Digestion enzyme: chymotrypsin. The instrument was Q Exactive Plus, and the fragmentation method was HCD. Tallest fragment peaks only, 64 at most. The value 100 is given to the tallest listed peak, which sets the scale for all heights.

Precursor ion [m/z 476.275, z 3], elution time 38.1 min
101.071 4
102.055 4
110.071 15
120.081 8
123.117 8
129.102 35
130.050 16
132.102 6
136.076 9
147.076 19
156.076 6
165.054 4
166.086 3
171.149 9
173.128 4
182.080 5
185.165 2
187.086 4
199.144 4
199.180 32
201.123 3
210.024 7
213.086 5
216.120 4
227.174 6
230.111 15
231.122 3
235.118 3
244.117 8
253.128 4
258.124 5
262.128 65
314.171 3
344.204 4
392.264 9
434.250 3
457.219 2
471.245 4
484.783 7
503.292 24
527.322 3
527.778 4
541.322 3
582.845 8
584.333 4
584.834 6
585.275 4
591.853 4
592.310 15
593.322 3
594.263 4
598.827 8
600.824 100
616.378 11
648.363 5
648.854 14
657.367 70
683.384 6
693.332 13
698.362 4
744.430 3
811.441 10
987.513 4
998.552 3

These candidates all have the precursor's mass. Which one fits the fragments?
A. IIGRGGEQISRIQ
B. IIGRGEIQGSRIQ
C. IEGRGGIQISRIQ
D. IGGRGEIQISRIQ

Pick A, IIGRGGEQISRIQ. Totals of matched b and y ions: 11 for A, 8 for B, 8 for C and 8 for D.

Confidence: 99%
What each peak is:
mz,ion
101.071,Q immonium
102.055,E immonium
130.050,y1-NH3
147.076,y1
173.128,internal-IS-CO
199.180,a2
201.123,internal-IS
227.174,b2
503.292,y4
584.333,b11^2
592.310,y11-NH3^2
600.824,y11^2
616.378,y5
648.363,y12-H2O^2
648.854,y12-NH3^2
657.367,y12^2
683.384,b7
744.430,y6
811.441,b8
987.513,y9